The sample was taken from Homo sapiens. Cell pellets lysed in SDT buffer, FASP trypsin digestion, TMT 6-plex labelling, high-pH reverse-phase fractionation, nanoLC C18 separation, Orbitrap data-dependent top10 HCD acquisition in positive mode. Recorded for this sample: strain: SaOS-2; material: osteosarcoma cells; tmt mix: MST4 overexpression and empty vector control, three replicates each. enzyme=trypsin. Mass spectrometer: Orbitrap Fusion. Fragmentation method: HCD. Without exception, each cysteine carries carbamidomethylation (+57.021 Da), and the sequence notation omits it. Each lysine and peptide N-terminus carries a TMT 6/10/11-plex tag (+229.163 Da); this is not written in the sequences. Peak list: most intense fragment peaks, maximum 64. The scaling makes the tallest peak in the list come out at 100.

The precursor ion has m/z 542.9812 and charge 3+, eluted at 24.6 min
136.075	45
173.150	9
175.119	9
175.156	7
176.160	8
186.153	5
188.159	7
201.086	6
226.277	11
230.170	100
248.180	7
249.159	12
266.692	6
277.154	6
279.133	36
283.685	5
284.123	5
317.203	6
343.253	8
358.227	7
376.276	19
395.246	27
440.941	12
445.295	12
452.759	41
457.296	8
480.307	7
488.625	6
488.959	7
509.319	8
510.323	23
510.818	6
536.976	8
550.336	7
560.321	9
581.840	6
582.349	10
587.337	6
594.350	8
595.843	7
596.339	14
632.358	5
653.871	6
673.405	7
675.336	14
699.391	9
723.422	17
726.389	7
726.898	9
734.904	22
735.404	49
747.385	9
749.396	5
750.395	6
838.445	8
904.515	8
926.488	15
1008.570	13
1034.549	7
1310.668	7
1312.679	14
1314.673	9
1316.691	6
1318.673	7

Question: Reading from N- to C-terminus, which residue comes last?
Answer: Tyrosine, Y.

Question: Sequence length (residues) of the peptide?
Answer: Number of residues: 8.

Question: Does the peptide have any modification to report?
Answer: Yes, it is modified: deamidation on N3.

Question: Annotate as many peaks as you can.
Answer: 279.133 y2 +PY, 723.422 y4 +SK, 838.445 y5 +D, 317.203 b1 +S, 395.246 b3(2+) +KN(deam), 904.515 b4 +D, 452.759 b4(2+), 536.976 precursor-H2O(3+), 560.321 internal-DSK, 136.075 immonium Y, 230.170 tag ion

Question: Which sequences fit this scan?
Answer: SKN(deam)DSKPY
Confidence in the match: probable, 95%

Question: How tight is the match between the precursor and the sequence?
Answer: The calculated m/z equals 542.9817; accordingly, the error equals -1.0 ppm.

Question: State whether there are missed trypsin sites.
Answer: Uncut after K2; total 1.

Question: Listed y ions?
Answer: y2, y4 and y5.

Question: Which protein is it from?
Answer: CUGBP Elav-like family member 1 (CELF1, Q92879), residues 479 to 486; the same sequence is also encoded elsewhere (other genes: 1).